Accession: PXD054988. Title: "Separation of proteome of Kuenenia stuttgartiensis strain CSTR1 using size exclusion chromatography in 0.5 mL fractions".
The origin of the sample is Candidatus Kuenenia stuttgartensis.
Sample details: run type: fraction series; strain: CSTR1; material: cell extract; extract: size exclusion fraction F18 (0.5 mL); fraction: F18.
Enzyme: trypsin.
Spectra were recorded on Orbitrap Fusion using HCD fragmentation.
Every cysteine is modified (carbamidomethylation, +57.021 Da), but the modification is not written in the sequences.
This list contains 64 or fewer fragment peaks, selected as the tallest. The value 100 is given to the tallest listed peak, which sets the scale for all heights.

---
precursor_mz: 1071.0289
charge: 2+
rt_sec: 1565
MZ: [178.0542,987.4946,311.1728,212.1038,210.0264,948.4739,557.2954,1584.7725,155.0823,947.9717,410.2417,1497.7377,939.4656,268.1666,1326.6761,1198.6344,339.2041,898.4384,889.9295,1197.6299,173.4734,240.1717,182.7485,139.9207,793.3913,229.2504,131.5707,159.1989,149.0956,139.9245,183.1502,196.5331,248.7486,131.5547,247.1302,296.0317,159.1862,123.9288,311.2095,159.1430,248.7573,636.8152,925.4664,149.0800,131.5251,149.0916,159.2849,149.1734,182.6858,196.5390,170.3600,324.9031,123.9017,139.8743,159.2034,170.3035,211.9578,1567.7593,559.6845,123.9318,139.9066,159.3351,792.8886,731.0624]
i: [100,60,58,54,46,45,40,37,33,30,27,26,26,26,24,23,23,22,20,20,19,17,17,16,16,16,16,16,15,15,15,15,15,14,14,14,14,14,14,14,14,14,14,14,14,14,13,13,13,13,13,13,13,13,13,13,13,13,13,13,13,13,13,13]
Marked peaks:
  247.1302 y2 +VE
  557.2954 y5 +PNV
  155.0823 b2 +GP
  268.1666 b3 +I
  339.2041 b4 +A
  987.4946 b9
  1197.6299 b11 +PI
  1326.6761 b12 +E
  1497.7377 b14 +GN
  1584.7725 b15 +S
  792.8886 b15++
  898.4384 b17++ +PN
  947.9717 b18++ +V
  1567.7593 b15-NH3
  889.9295 b17-NH3++
  939.4656 b18-NH3++
  240.1717 a3
  311.2095 a4
  311.1728 int(PNV)
  410.2417 int(PNVV)
  793.3913 b15++ M+1
  948.4739 b18++ M+1
  1198.6344 b11 M+1
Assignment: GPIATDEFRPIEGNSPNVVE 99%
Modifications: none; Formula: C93H145N25O33; Theoretical neutral mass: 2140.0437 Da; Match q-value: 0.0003; Protein's organism: Kuenenia stuttgartiensis; Cleavage: one end was not made by the enzyme